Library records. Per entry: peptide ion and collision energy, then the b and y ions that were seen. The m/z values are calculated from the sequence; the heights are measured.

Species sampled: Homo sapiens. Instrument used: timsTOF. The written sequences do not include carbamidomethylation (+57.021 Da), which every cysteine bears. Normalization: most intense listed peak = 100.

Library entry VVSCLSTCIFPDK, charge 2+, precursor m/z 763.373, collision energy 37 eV
262.14 38 y2+
286.18 53 b3+
359.19 89 y3+
446.21 25 b4+
506.26 86 y4+
559.29 46 b5+
619.34 56 y5+
646.32 21 b6+
779.38 38 y6+
880.42 63 y7+
907.40 30 b8+
967.46 36 y8+
1020.49 99 b9+
1080.54 100 y9+
1167.55 54 b10+
1240.57 39 y10+
1327.60 58 y11+
1426.67 36 y12+

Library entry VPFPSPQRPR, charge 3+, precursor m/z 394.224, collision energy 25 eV
272.17 34 y2+
327.20 91 y5++
370.71 51 y6++
419.24 82 y7++
428.27 16 y3+
492.77 100 y8++
528.28 36 b5+
541.30 41 y9++
653.38 37 y5+
740.42 34 y6+
837.47 18 y7+
984.54 33 y8+

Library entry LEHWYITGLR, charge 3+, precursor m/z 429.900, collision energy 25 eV
345.22 73 y3+
380.19 70 b3+
446.27 76 y4+
559.36 100 y5+
566.27 34 b4+
722.42 43 y6+
729.34 41 b5+
842.42 60 b6+
908.50 50 y7+

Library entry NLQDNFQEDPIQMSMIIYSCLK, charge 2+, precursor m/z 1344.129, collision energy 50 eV
420.23 67 y3+
507.26 100 y4+
670.32 41 y5+
783.41 66 y6+
896.49 27 y7+
989.43 29 b8+
1027.53 21 y8+
1104.46 51 b9+
1114.56 41 y9+
1583.80 67 y13+

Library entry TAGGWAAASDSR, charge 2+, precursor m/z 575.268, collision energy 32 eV
230.11 31 b3+
262.15 27 y2+
287.14 58 b4+
377.18 27 y3+
464.21 34 y4+
473.21 55 b5+
535.25 60 y5+
544.25 34 b6+
606.28 100 y6+
615.29 24 b7+
677.32 40 y7+
863.40 36 y8+
920.42 32 y9+
977.44 38 y10+
1048.48 27 y11+

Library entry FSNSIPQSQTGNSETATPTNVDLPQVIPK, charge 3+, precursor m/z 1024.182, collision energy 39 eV
244.17 44 y2+
349.15 55 b3+
357.25 75 y3+
436.18 59 b4+
549.27 100 b5+
646.32 45 b6+
660.88 71 y12++
681.43 79 y6+
711.40 41 y13++
746.92 53 y14++
774.38 64 b7+
794.51 31 y7+
797.45 57 y15++
861.41 37 b8+
905.48 53 y17++
909.54 44 y8+
962.50 41 y18++
989.47 53 b9+
991.02 61 y19++
1008.61 27 y9+
1090.52 25 b10+
1105.57 45 y21++
1122.65 70 y10+
1147.54 43 b11+
1149.08 66 y22++
1261.64 49 y24++
1318.18 41 y25++
1320.75 43 y12+
1477.66 31 b14+
1492.84 43 y14+
1649.74 20 b16+

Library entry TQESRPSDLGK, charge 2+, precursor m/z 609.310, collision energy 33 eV
204.13 74 y2+
230.11 45 b2+
317.22 53 y3+
359.16 43 b3+
432.25 37 y4+
602.29 52 b5+
616.33 78 y6+
699.34 70 b6+
772.43 20 y7+
859.46 34 y8+
901.40 86 b8+
988.51 33 y9+
1014.49 100 b9+
1071.51 26 b10+
1116.56 29 y10+